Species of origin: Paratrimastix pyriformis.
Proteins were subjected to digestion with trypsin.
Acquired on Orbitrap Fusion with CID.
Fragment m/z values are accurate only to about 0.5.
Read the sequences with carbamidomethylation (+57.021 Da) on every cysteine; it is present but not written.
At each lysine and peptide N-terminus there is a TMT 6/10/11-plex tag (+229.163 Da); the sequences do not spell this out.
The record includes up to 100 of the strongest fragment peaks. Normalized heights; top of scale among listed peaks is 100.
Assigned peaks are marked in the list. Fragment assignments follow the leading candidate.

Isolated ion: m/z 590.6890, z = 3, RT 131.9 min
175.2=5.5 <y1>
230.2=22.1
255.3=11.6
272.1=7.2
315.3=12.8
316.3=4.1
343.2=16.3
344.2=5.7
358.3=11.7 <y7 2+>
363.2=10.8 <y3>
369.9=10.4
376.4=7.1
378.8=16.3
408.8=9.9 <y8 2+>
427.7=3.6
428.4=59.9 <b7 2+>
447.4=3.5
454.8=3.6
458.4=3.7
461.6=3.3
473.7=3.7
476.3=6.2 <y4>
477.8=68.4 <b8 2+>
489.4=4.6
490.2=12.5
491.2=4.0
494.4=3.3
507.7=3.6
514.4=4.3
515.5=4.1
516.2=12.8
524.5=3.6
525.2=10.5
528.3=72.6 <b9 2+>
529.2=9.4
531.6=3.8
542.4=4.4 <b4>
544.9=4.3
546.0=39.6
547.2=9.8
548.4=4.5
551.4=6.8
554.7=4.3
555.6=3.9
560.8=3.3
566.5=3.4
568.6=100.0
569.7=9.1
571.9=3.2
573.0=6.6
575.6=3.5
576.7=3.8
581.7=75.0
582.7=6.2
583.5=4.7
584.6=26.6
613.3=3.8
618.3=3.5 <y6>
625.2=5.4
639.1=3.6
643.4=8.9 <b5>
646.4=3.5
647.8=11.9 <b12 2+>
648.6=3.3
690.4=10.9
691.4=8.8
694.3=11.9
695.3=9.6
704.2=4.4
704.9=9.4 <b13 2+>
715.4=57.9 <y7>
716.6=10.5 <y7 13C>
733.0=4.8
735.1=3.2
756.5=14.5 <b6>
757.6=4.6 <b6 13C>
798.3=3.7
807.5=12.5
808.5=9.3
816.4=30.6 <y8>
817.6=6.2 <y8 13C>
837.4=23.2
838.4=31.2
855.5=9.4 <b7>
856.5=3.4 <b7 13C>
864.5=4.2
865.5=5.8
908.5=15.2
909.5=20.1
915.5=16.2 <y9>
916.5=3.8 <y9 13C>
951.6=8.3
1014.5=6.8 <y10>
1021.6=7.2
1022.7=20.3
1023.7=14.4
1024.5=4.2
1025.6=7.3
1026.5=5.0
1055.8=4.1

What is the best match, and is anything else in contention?
ALGATIVVTPAALGMR (prob. 99%)

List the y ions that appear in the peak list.
y1, y3, y4, y6, y7, y8, y9 and y10.

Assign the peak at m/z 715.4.
The identity of the m/z 715.4 peak is y7: the last 7 residues (PAALGMR), charge 1+.